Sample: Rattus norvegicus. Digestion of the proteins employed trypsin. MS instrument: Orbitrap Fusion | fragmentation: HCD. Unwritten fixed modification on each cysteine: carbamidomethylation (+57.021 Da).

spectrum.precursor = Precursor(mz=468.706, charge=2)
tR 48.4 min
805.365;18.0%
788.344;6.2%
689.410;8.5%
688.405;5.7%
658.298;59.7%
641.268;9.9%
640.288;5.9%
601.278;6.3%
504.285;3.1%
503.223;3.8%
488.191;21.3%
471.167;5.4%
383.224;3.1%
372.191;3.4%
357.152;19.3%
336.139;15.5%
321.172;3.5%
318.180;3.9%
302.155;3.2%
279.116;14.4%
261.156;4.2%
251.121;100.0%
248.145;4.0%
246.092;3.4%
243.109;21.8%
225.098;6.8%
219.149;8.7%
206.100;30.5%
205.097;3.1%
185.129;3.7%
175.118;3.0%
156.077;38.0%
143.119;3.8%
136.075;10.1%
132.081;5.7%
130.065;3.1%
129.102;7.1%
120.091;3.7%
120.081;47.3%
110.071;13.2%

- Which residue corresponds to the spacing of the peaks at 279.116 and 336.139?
  The separation is 57.023, consistent with glycine (G) at residue mass 57.021.

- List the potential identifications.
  {"MFGLMNSH": 0.99}

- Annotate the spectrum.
  imm. H: 110.071
imm. F: 120.081
y1: 156.077
internal FG: 205.097
y2-H2O: 225.098
y2: 243.109
internal MN: 246.092
a2: 251.121
b2: 279.116
internal GLM: 302.155
internal FGL: 318.180
b3: 336.139
y3: 357.152
y4-NH3: 471.167
y4: 488.191
y5: 601.278
y6-H2O: 640.288
y6-NH3: 641.268
y6: 658.298
y7-NH3: 788.344
y7: 805.365

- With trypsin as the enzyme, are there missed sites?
  Count: 0.